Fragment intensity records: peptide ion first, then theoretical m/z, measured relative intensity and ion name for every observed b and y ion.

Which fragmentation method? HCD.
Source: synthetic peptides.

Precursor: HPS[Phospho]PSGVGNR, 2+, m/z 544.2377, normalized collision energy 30
175.119|80 "y1"
235.119|999 "b2"
343.683|40 "y7^2"
346.183|60 "y3"
402.117|50 "b3"
475.708|769 "y9^2"
502.273|50 "y5"
589.305|80 "y6"
686.358|829 "y7"
853.356|250 "y8"
950.409|120 "y9"

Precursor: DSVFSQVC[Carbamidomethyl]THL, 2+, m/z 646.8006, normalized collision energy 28
132.102|20 "y1"
203.066|220 "b2"
269.161|190 "y2"
302.135|350 "b3"
370.208|120 "y3"
379.187|30 "y6^2"
422.703|30 "y7^2"
449.203|80 "b4"
496.237|110 "y8^2"
530.239|360 "y4"
536.235|40 "b5"
545.771|20 "y9^2"
629.308|380 "y5"
664.294|10 "b6"
757.366|210 "y6"
763.362|20 "b7"
844.398|999 "y7"
991.467|849 "y8"
1090.535|50 "y9"

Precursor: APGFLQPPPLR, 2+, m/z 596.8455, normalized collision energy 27
169.097|50 "b2"
175.119|30 "y1"
226.119|40 "b3"
373.187|110 "b4"
385.256|20 "y3"
482.309|60 "y4"
486.271|130 "b5"
561.327|250 "y10^2"
579.361|999 "y5"
614.330|290 "b6"
707.420|240 "y6"
711.382|20 "b7"
820.504|200 "y7"
967.572|20 "y8"
1018.572|10 "b10"
1024.594|120 "y9"

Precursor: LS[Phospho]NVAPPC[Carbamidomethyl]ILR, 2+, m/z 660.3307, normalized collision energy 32
175.119|20 "y1"
378.215|150 "y6^2"
413.734|10 "y7^2"
494.201|20 "b4"
658.370|80 "y5"
755.423|999 "y6"
826.460|440 "y7"
925.529|50 "y8"
1039.572|20 "y9"

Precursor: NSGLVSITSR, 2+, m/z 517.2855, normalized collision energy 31
175.119|50 "y1"
202.082|470 "b2"
259.104|400 "b3"
262.151|40 "y2"
331.695|10 "y6^2"
363.199|140 "y3"
372.188|160 "b4"
476.283|140 "y4"
563.315|999 "y5"
662.383|959 "y6"
775.467|190 "y7"
832.489|549 "y8"